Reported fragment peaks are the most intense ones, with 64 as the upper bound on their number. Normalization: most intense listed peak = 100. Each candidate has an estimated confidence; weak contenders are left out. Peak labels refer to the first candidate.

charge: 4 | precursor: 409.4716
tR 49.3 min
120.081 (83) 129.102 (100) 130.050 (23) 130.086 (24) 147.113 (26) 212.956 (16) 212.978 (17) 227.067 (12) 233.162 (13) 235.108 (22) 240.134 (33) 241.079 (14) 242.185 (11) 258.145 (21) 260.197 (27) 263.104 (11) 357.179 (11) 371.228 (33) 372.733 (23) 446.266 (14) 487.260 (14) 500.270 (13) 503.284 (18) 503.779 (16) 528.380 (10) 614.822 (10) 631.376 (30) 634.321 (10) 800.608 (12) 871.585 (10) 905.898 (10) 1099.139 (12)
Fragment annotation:
| m/z | ion |
|---|---|
| 120.08 | imm. F |
| 129.10 | y1-H2O |
| 130.09 | y1-NH3 |
| 147.11 | y1 |
| 235.11 | DF-CO internal |
| 240.13 | b2-H2O |
| 242.19 | y2-H2O |
| 258.15 | b2 |
| 260.20 | y2 |
| 263.10 | DF internal |
| 357.18 | NEL internal |
| 371.23 | b3 |
| 372.73 | y6^2+ |
| 446.27 | y7^2+ |
| 500.27 | b4 |
| 503.28 | y4 |
| 503.78 | y8^2+ |
| 631.38 | y5 |
Peptide: KELEEDFIKNELK
Confidence: 0.99
Formula: C73H119N17O25
Precursor error: +0.6 ppm
Bond coverage: 10 of 12
From protein: Coactosin-like protein (COTL1, Q2HJ57)
Organism: Bos taurus
Residues whose order the peaks leave open: K1-E2, N10-E11

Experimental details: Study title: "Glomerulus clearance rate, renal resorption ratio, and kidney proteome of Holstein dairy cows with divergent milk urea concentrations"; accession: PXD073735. The sample derives from Bos taurus. Proteins were subjected to digestion with trypsin. Acquisition was done on Q Exactive HF.